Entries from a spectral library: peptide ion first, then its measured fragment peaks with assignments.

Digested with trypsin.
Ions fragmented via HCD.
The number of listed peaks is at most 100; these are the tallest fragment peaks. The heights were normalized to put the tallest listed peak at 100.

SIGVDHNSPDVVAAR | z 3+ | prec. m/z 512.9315
110.072 29 immonium H
112.087 1 immonium R-NH3
115.087 2
116.071 2
119.050 2
120.081 4
128.107 7
129.066 4
129.103 9 internal-GV-CO
130.065 3
130.087 3
136.076 21
145.061 1
147.113 4
150.066 2
157.097 3 internal-GV
158.093 4 y(1)-NH3
159.092 6
171.113 1 internal-IG
173.129 100 a(2)
175.119 17 y(1)
185.093 2 internal-SP
186.088 2
197.129 1
201.124 11 b(2)
202.083 2 internal-NS
203.103 2
213.088 4 internal-PD
215.139 3
225.099 5 internal-DH-CO
226.154 2
229.131 2 y(2)-NH3
231.098 2
235.084 2
244.165 3
246.156 3 y(2)
248.108 2
252.110 4 internal-HN
253.093 9 internal-DH
258.090 3
258.145 2 b(3)
260.108 3
298.141 1
300.168 2 y(3)-NH3
310.177 2
317.193 12 y(3)
322.174 1
349.125 2
357.159 3
361.184 4
364.208 2 y(7)(2+)
367.135 3 internal-DHN
377.692 5
381.189 7
409.184 5 internal-GVDH
416.262 14 y(4)
445.208 1 b(9)-H2O(2+)
454.171 2 internal-DHNS
457.253 2
458.198 2
475.227 9
478.201 2
485.256 4
495.233 1
515.330 13 y(5)
519.279 1
523.228 7
524.765 3 y(10)-NH3(2+)
533.275 7 y(10)(2+)
543.247 1
573.274 1
582.275 4 y(11)-NH3(2+)
586.273 1
587.247 2
590.791 4 y(11)(2+)
604.270 7
610.259 5
630.357 4 y(6)
643.338 1
651.314 2
659.828 4 y(13)-H2O(2+)
660.327 7 y(13)-NH3(2+)
668.835 15 y(13)(2+)
671.335 6
705.318 8
723.332 3
727.411 16 y(7)
754.376 7
796.435 2 y(8)-H2O
814.443 15 y(8)
822.336 3
834.396 3
868.382 2
893.412 2
898.440 2
911.460 3 y(9)-NH3
928.487 17 y(9)
955.462 2
1022.457 2 b(10)
1065.546 2 y(10)
Conf.: 0.99

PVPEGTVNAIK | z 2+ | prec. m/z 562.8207
78.046 2
84.045 3 immonium E-H2O
84.081 9 immonium K-NH3
86.097 30 immonium L/I
87.056 6 immonium N
88.040 6
101.072 3
102.055 3 immonium E
103.168 2
103.280 1
110.072 5
115.051 2
115.087 1
120.081 4
129.066 4
129.103 10 y(1)-H2O
130.086 10 y(1)-NH3
133.043 1
136.076 3
147.113 21 y(1)
157.061 4
158.092 1 internal-NA-CO
159.092 2
169.134 100 a(2)
173.128 3 internal-TV-CO
174.087 6
175.119 3
184.072 1
185.057 1
185.092 1
185.165 5
186.088 1 internal-NA
187.108 1
192.077 1
197.129 28 b(2)
199.108 19 internal-PE-CO
201.123 2 internal-TV
202.082 5
209.104 3
213.087 1
216.098 2
227.103 15 internal-PE
240.135 1
260.198 4 y(2)
284.125 4 internal-PEG
285.157 2 internal-VNA
299.647 1
331.236 2 y(3)
333.191 1
367.159 4
385.170 4 internal-PEGT
390.213 4
415.693 1
425.214 1
428.252 1 y(4)-NH3
443.226 2
445.278 8 y(4)
455.204 2
455.705 2
455.756 2 y(9)-H2O(2+)
464.759 49 y(9)(2+)
466.231 3
484.242 3 internal-PEGTV
492.254 1
505.239 1
514.299 1 y(10)(2+)
539.288 1
544.350 3 y(5)
553.251 1
554.259 2
579.928 2
580.276 1
581.260 2
592.274 2
593.277 5
598.284 4 internal-PEGTVN
634.281 2
641.325 1
651.314 4
652.302 3
669.320 9
693.326 1
702.415 24 y(7)
705.360 1
706.358 3
708.259 1
747.368 1
754.414 2
764.398 2
782.407 4
813.461 2
817.385 1
831.457 15 y(8)
834.416 1
910.411 4
911.474 2
912.490 1
921.463 3
922.447 2
928.510 47 y(9)
Conf.: 0.99

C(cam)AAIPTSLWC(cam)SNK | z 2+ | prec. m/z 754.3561
104.053 21
110.072 15
115.087 3
120.081 22
129.103 19 y(1)-H2O
130.087 9 y(1)-NH3
133.043 6 a(1)
136.076 26
141.066 5
147.113 16 y(1)
157.134 13
159.079 3
159.091 14 immonium W
167.082 4
169.134 6
170.093 4
171.077 5
171.113 3
173.092 3
175.119 13
181.097 7
183.150 5
184.073 5
185.092 4
185.129 8
197.129 5
199.108 14
200.139 4
201.124 5
203.103 4
204.081 17 a(2)
209.092 5
211.144 4
212.103 4
213.086 5
213.160 3
217.136 6
218.150 13
227.102 14
230.076 5
231.114 7
232.075 32 b(2)
245.113 13
249.124 19
258.090 5
274.187 6
277.118 6
282.180 4 internal-AIP
303.112 100 b(3)
303.147 4
310.139 6
328.149 5
356.145 8
371.229 3
388.202 6 a(4)
414.177 4
416.196 6 b(4)
428.287 29
459.245 5
471.172 9
473.186 5
491.191 4 y(4)-NH3
499.325 14
508.215 9 y(4)
582.318 4
588.292 5
591.325 17
598.393 5
605.286 4
620.301 5
694.297 6 y(5)
706.336 7
711.473 5
717.335 9
718.330 3
777.403 4
780.304 5
796.348 5
807.389 3 y(6)
816.402 4
819.417 3
826.504 8
848.431 5
894.411 6 y(7)
909.413 5
931.421 7
955.539 8
976.473 4
981.429 6
995.461 4 y(8)
1060.462 6
1081.503 4
1084.573 4
1092.515 40 y(9)
1154.572 4
1161.516 10
1181.647 12
1264.594 3
1290.562 6
1351.707 4
Conf.: 0.99

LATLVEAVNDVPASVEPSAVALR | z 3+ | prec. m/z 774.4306
169.098 16
169.134 17
171.113 6
173.129 8
175.119 13 y(1)
183.149 6
185.093 8
185.129 8 b(2)
185.165 10
187.108 7
187.144 14
195.113 7
197.129 24
199.108 6
201.124 20
211.108 8
213.161 9
215.140 25
227.103 11
228.135 23
229.118 8
230.077 7
238.119 19 internal-PAS-H2O
243.134 6
255.146 7
256.128 15 internal-PAS
268.166 12 b(3)-H2O
270.662 8
272.172 9
286.176 29 b(3)
312.156 6 internal-DVP
319.189 9
327.203 7
329.147 7 internal-VND
337.187 6
341.220 13
344.198 19
355.199 8 internal-VPAS
357.219 8 y(7)(2+)
409.208 10
423.224 6
443.263 12
458.310 7 y(4)
484.240 13 internal-PASVE
498.329 7 b(5)
529.224 8
540.315 10
556.277 9
574.297 7
598.840 12 y(12)(2+)
609.816 13
616.379 10 y(6)
627.370 6 b(6)
629.318 22
645.375 22
651.337 8
655.342 13
673.356 12
677.851 13
678.345 16
680.394 10 b(7)-H2O
698.411 10 b(7)
713.431 100 y(7)
726.374 12
726.873 20
823.418 7
824.441 8
837.394 9
841.398 6
842.478 36 y(8)
845.467 6
847.447 10
879.446 15
941.541 10 y(9)
942.530 12
951.482 7
955.504 7
992.538 16
993.564 12
1013.454 7
1026.551 10 b(10)
1028.577 26 y(10)
1099.612 14 y(11)
1100.593 6
1101.569 8
1105.640 10
1106.645 12
1125.619 6 b(11)
1146.625 18
1147.605 38
1160.575 20
1162.594 9
1196.665 67 y(12)
1218.616 14
1257.634 22
1258.640 25
1318.798 7
1354.676 8
1355.698 12
1452.751 8
Conf.: 0.99